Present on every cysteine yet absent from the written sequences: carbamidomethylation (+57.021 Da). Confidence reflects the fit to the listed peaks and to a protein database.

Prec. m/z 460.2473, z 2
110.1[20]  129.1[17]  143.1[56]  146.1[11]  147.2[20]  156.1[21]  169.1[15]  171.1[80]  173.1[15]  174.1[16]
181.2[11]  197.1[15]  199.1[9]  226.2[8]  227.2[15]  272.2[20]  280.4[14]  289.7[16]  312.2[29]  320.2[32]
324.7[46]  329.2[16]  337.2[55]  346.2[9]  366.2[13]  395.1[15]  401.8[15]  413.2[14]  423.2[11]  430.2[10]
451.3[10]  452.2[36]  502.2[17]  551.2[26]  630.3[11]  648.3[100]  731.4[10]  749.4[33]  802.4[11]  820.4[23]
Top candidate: no reliable match
Neutral mass: 918.480 Da

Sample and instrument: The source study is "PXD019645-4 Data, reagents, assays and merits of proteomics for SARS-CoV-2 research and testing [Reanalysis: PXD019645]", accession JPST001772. Cell lysates digested, fractionated, analysed by LC-MS/MS on an Orbitrap Fusion Lumos. The digesting enzyme was trypsin. Run on Orbitrap Fusion Lumos. Fragment m/z values are accurate only to about 0.5.